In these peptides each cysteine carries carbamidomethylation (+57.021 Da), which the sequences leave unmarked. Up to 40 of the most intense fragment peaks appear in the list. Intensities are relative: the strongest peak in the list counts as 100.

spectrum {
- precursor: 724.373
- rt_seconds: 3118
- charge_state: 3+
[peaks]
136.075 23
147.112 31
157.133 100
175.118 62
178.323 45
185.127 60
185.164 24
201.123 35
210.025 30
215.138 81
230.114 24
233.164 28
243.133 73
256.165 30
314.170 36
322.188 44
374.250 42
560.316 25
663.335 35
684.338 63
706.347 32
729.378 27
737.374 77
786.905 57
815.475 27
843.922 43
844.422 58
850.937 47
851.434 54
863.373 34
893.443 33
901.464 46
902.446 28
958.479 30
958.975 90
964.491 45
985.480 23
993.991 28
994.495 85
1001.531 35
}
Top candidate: ALANTQVTAHVITDRQ(deam)EFR - medium, 75%
Ion assignments:
* 157.133 = a2
* 175.118 = y1
* 185.127 = b2
* 256.165 = b3
* 322.188 = y2
* 737.374 = y12²⁺
* 786.905 = y13²⁺
* 850.937 = y14²⁺
* 851.434 = y14²⁺ 13C
* 901.464 = y15²⁺
* 958.479 = y16²⁺
* 985.480 = y17-NH3²⁺
* 993.991 = y17²⁺

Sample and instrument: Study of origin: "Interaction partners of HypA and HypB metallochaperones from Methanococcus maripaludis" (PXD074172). The analysed material came from Methanococcus maripaludis. Strep-tagged bait proteins purified on Strep-Tactin resin; bait-containing fractions combined and processed (some as gel bands); LC-MS/MS on Orbitrap Fusion Lumos. Sample conditions: material: Strep-Tactin affinity-purified protein complexes. Peptides were produced with trypsin as the protease. What were the spectra measured on? Orbitrap Fusion Lumos.